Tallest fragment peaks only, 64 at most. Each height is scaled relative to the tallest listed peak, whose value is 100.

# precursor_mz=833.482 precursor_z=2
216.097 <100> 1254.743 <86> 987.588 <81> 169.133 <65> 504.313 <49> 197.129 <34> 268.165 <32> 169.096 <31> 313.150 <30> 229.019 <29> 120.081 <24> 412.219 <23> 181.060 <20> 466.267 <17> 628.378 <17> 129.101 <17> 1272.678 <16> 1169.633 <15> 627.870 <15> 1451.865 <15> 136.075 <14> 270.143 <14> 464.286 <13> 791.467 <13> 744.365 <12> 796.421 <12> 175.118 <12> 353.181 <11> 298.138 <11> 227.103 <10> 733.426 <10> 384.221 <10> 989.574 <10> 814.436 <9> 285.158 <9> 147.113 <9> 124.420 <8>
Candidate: SQPVPAVPVSSIPLFK
P(correct): 0.90
Bond coverage: 7 of 15 | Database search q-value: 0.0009 | Source protein: NGFI-A-binding protein 2 (NAB2, Q15742) | Protein's organism: Homo sapiens | Specificity: one end was not made by the enzyme | Residues whose order the peaks leave open: S1-Q2, P5-V7, P8-V9, S10-I12, P13-F15
Peak labels: y1+ (147.113), y4+ (504.313), y7+ (791.467), y9+ (987.588), y12+ (1254.743), y12++ (627.870), b2+ (216.097), b3+ (313.150), b4+ (412.219), y1-H2O+ (129.101), a3+ (285.158), a4+ (384.221), PA internal (169.096), PV-CO internal (169.133), PV internal (197.129), VPA internal (268.165), PVPAV internal (464.286), imm. F (120.081)

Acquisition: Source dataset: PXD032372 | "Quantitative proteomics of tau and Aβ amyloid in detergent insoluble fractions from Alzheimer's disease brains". The sample is from Homo sapiens. Conditions of this sample: material: frontal cortex; clinical group: Alzheimer's disease. Peptides were produced with trypsin as the protease. Spectra were recorded on Orbitrap Eclipse using HCD fragmentation.